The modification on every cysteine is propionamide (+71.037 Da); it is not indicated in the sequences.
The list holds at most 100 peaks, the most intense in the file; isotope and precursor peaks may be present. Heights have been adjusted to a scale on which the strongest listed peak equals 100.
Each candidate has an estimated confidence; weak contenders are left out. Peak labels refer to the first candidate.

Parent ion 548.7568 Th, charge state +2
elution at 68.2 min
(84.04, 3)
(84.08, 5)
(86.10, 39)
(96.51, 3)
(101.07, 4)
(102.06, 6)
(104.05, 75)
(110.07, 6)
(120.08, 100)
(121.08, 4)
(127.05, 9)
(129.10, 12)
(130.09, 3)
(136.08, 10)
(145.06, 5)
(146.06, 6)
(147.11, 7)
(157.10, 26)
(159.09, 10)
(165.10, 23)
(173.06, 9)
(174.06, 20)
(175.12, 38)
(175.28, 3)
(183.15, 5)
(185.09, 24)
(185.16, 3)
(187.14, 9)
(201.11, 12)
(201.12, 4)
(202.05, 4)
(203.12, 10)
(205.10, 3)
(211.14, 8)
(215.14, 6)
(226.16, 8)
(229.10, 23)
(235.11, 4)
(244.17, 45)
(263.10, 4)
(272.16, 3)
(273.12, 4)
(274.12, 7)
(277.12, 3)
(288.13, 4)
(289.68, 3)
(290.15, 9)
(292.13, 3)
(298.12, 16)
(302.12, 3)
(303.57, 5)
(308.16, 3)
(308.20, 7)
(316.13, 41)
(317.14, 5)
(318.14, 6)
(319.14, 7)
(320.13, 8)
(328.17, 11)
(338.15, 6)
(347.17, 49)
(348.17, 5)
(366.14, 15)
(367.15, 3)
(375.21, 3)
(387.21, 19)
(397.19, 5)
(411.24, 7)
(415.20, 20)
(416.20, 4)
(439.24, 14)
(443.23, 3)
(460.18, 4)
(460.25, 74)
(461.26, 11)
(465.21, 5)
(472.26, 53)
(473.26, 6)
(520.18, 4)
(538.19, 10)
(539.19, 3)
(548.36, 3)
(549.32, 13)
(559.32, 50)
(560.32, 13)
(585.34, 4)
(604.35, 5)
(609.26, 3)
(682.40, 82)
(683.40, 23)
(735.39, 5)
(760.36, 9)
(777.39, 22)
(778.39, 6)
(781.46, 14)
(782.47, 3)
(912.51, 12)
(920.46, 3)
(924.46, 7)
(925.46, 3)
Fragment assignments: 175.12 y1, 290.15 y2, 347.17 y3, 460.25 y4, 559.32 y5, 777.39 y6, 924.46 y7, 173.06 b2, 320.13 b3, 538.19 b4, 273.12 y2-NH3, 443.23 y4-NH3, 760.36 y6-NH3, 302.12 b3-H2O, 520.18 b4-H2O, 145.06 a2, 292.13 a3, 465.21 int(FW[Dioxidation]V), 86.10 imm(L/I), 120.08 imm(F), 159.09 imm(W), 121.08 imm(F) 13C, 348.17 y3 13C, 461.26 y4 13C, 539.19 b4 13C, 560.32 y5 13C, 778.39 y6 13C, 925.46 y7 13C
Sequence: GDFW[Dioxidation]VLGDR [fairly confident]
Modified residues: dioxidation on W4
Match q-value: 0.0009
Precursor neutral mass: 1095.499 Da
Order taken from the database: G1-D2

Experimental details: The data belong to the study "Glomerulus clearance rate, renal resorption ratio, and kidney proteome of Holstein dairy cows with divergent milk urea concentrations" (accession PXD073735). Organism: Bos taurus. Conditions of this sample: strain: German Holstein; material: kidney cortex and medulla; medium: total mixed ration, 15% crude protein. Enzyme: trypsin. Spectra from Q Exactive HF.